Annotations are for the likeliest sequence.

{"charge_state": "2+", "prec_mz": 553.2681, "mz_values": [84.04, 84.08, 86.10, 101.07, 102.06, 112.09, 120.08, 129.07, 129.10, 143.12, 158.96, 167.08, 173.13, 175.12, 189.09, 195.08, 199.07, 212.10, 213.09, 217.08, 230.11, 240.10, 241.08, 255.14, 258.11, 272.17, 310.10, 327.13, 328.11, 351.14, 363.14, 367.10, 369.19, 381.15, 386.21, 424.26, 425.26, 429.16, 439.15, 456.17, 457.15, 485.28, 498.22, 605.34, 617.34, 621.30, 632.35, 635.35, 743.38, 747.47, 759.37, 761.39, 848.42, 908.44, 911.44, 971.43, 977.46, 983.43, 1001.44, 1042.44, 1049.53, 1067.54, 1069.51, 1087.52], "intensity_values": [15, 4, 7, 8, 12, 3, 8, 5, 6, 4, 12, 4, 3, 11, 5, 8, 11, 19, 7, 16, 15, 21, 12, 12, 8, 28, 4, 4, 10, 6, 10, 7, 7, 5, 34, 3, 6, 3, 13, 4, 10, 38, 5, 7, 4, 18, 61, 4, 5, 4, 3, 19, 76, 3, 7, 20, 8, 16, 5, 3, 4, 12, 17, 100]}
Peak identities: 84.04 is imm(E-H2O), 101.07 is a1, 102.06 is imm(E), 112.09 is imm(R-NH3), 120.08 is imm(F), 175.12 is y1, 189.09 is ES-CO internal, 199.07 is ES-H2O internal, 212.10 is NP internal, 217.08 is ES internal, 230.11 is a2, 240.10 is b2-H2O, 241.08 is b2-NH3, 255.14 is y2-NH3, 258.11 is b2, 272.17 is y2, 327.13 is b3-H2O, 328.11 is b3-NH3, 369.19 is y3-NH3, 386.21 is y3, 456.17 is b4-H2O, 457.15 is b4-NH3, 485.28 is y4, 632.35 is y5, 743.38 is y6-H2O, 761.39 is y6, 848.42 is y7, 977.46 is y8
Call: QESEFVNPR, near certain, 99%
Calculated mass: 1104.5200 Da
Mass error: +1.5 ppm
Matched intensity: 58%
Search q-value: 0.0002
Species: Nitrososphaera viennensis
Order taken from the database: none

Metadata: Biological source: Nitrososphaera viennensis EN76. Conditions of this sample: strain: EN76; material: membrane fraction; medium: freshwater medium with ammonium chloride and pyruvate; setting: continuous bioreactor culture; extract: n-dodecyl-beta-D-maltoside solubilised membrane proteins, gel bands. Proteins were cut into peptides with trypsin. Tandem mass spectra were obtained on Q Exactive HF. Fragment m/z values are singly charged equivalents where a charge could be assigned, and as recorded otherwise.